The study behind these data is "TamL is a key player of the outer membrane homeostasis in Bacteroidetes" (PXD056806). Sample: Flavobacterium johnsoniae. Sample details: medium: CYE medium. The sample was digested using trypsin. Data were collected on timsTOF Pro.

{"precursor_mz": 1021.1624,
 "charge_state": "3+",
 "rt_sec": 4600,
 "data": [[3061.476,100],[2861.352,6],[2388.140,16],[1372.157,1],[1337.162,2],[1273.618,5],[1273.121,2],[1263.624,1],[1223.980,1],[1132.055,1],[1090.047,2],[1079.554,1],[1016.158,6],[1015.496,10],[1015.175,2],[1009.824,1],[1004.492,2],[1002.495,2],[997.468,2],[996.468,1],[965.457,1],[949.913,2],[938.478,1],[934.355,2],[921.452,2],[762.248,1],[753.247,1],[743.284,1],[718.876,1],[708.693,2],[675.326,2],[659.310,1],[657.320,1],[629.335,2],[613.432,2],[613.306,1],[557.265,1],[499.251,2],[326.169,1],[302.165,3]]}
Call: SLTSQGTPQAVDNYYNPDDRLLSFFGR (confidence 0.90)
Mods: none | Calculated mass: 3060.4577 Da | Mass error: +2.5 ppm | Explained intensity: 70% | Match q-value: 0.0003 | From protein: TonB-linked outer membrane protein, SusC/RagA family (SAMN05444388_103166, A0A1M5KPX7) | Protein positions: 571-597
Matched peaks: 499.251 (b5-H2O), 557.265 (b6-NH3), 613.306 (y5), 657.320 (b7-H2O), 675.326 (b7), 718.876 (y12²⁺), 996.468 (y16²⁺), 1015.175 (precursor-H2O³⁺), 1015.496 (precursor-NH3³⁺), 1273.121 (y22²⁺), 1273.618 (y22²⁺ iso1), 1337.162 (y23²⁺), 1372.157 (y24-NH3²⁺), 2861.352 (y25), 3061.476 (precursor)